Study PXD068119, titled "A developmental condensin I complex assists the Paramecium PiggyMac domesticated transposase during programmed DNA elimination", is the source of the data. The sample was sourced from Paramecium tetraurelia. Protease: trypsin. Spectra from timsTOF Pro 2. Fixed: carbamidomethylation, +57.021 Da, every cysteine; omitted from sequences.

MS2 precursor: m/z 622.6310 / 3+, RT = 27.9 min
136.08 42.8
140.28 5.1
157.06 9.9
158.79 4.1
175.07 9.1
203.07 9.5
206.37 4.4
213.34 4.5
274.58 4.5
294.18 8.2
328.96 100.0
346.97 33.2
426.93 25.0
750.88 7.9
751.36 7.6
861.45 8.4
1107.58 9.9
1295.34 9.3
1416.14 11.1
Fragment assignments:
y2 +FK	294.18
y9	1107.58
y13++	750.88
b2 +SD	203.07
a2	175.07
Imm-Y	136.08
Candidate: SDYGAQHTSQQQLQFK, 90%
Formula: C80H120N24O28 | Theoretical neutral mass: 1864.8704 Da | Error: +0.4 ppm | Matched intensity: 28% | Species: Paramecium tetraurelia | Neutral mass: 1864.871 Da | Residues the ladder does not order: S1-D2, G4-H7, T8-Q14, F15-K16